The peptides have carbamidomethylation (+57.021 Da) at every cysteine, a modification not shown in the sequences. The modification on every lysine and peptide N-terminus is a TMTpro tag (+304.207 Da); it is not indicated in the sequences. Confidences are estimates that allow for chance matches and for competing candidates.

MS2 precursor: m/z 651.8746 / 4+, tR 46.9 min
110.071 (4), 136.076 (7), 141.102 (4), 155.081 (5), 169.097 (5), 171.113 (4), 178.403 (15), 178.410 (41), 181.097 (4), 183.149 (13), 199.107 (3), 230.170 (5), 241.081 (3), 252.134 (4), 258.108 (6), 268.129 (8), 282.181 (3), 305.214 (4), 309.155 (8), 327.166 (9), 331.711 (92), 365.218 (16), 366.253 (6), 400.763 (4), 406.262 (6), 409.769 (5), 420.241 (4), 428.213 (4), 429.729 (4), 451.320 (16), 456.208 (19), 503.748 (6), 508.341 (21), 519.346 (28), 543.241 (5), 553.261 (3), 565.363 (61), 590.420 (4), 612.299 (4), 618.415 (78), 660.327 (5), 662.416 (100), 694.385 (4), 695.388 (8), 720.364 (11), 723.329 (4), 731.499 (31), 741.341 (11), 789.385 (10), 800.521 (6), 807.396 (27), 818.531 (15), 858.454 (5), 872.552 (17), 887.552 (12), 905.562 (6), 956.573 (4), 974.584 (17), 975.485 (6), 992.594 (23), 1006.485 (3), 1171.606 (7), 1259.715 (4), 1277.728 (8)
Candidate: TLVLSSSPTSPTQEPLPGGK - 0.99
Precursor error: +1.0 ppm
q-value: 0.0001
From protein: Rab-3A-interacting protein (RAB3IP, Q96QF0)
Location: 257-276
Protein's organism: Homo sapiens
Order taken from the database: P8-S10, P11-E14, P15-L16
Ion assignments: PG internal at 155.081, PT-CO internal at 171.113, PT-H2O internal at 181.097, PT internal at 199.107, QE internal at 258.108, cleaved tag at 305.214, PTQ-H2O internal at 309.155, PTQ internal at 327.166, y4++ at 331.711, PLPG internal at 365.218, b1 at 406.262, y1 at 451.320, PTQE internal at 456.208, y2 at 508.341, b2 at 519.346, PTQEP internal at 553.261, y3 at 565.363, a3 at 590.420, PTSPTQ internal at 612.299, b3 at 618.415, y4 at 662.416, b4 at 731.499, b5-H2O at 800.521, b5 at 818.531, y6 at 872.552, b6-H2O at 887.552, b6 at 905.562, b7-H2O at 974.584, b7 at 992.594, b10-H2O at 1259.715, b10 at 1277.728

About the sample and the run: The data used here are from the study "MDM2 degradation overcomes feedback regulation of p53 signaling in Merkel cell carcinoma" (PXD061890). The specimen is from Homo sapiens. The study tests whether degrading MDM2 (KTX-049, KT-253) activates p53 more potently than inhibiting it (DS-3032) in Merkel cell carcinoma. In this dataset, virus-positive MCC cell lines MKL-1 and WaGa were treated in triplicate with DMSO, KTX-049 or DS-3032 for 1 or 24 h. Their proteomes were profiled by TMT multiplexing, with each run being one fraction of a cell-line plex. The peptides come from proteins digested with trypsin. Peptides were fragmented with HCD and the spectra were recorded on Orbitrap Fusion Lumos.